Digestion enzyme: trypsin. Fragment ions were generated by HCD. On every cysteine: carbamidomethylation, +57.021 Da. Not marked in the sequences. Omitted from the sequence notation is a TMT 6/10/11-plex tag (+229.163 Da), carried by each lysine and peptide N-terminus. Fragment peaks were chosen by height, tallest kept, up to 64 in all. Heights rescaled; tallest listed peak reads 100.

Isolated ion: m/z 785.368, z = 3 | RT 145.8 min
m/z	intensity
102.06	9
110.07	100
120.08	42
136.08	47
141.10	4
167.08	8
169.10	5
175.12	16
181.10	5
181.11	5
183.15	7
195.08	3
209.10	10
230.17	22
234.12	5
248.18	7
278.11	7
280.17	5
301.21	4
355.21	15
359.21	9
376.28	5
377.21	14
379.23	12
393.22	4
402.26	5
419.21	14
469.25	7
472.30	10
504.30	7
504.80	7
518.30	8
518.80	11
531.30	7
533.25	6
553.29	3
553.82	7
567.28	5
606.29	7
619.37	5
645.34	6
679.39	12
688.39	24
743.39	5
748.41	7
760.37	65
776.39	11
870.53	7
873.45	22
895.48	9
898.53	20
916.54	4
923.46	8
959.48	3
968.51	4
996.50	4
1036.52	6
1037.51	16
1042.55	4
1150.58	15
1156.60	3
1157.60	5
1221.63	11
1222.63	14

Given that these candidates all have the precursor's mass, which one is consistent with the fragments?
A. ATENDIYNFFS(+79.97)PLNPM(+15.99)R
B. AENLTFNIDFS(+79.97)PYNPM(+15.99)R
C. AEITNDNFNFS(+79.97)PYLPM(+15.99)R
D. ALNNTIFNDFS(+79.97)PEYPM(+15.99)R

A
b and y ions matched in the spectrum: 11 for A, 4 for B, 4 for C and 3 for D.

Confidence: secure, 98%
Identified fragments: [(102.06, "imm. E"), (120.08, "imm. F"), (136.08, "imm. Y"), (175.12, "y(1)"), (230.17, "tag ion"), (301.21, "b(1)"), (355.21, "y(3)-CH4SO"), (402.26, "b(2)"), (419.21, "y(3)"), (469.25, "y(4)-CH4SO"), (531.30, "b(3)"), (533.25, "y(4)"), (645.34, "b(4)"), (679.39, "y(6)-CH4SO"), (743.39, "y(6)"), (760.37, "b(5)"), (873.45, "b(6)"), (959.48, "y(8)-H3PO4"), (1036.52, "b(7)")]